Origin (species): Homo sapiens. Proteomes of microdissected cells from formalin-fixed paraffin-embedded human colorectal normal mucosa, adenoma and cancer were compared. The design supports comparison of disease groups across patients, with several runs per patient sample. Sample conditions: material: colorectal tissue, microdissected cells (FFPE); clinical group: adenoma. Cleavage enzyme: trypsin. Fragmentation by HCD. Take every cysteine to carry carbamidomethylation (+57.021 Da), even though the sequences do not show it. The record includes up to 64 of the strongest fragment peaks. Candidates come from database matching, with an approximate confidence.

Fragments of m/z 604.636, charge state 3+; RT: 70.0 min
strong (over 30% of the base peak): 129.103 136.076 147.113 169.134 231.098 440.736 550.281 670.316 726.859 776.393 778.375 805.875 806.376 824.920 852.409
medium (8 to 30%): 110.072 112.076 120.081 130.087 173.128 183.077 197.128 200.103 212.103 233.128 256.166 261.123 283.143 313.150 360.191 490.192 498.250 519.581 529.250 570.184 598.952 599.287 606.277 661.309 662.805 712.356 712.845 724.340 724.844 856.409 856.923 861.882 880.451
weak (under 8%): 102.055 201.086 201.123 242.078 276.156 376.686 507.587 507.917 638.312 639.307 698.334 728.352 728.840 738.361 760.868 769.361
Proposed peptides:
1. YPVIQTDDERERYK - 0.99
Backbone bonds with an ion: 7 of 13; Source protein: MARVEL domain-containing protein 2 (MARVELD2, Q8N4S9); Location: 446-459; Neutral mass: 1810.886 Da; Order not shown by the fragments: Q5-D7, E9-Y13
Marked peaks: 102.055: imm. E, 129.103: y1-H2O, 130.087: y1-NH3, 136.076: imm. Y, 147.113: y1, 169.134: int. PV-CO, 197.128: int. PV, 233.128: a2, 261.123: b2, 360.191: b3, 440.736: y6^2, 498.250: y7^2, 550.281: y13^3, 661.309: y10-H2O^2, 670.316: y10^2, 726.859: y11^2, 776.393: y12^2, 824.920: y13^2